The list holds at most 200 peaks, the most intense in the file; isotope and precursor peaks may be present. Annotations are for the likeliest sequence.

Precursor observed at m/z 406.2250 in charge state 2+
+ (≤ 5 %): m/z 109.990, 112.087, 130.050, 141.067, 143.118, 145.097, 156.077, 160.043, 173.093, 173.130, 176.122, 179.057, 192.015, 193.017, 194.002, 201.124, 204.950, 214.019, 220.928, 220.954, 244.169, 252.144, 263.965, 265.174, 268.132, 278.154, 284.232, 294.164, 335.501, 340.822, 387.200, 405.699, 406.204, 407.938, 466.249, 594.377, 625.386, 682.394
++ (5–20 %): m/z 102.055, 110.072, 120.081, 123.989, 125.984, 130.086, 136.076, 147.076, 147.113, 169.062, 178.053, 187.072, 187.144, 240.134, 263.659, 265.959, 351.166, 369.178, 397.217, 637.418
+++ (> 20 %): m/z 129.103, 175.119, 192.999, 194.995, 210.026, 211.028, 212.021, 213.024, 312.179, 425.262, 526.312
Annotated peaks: a1 at 102.055; Imm-H at 110.072; Imm-R-NH3 at 112.087; b2-H2O at 169.062; y1 at 175.119; y1 isotope at 176.122; b2 at 187.072; y4^2+ at 263.659; b3-H2O at 268.132; y2 at 312.179; b4-H2O at 369.178; p-H2O^2+ at 397.217; y3 at 425.262; y4 at 526.312; y5 at 625.386; y6 at 682.394
Putative peptide: EGVTIHR
ID confidence: 99%
Elemental formula: C34H58N12O11
Theoretical neutral mass: 810.4348 Da
Precursor error: +0.8 ppm
Backbone bonds with an ion: 6 of 6
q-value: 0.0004
Precursor neutral mass: 810.435 Da
Residues whose order the peaks leave open: none

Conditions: Digestion protease: trypsin. Spectra were acquired on Orbitrap Fusion. Fragment m/z values are singly charged equivalents where a charge could be assigned, and as recorded otherwise.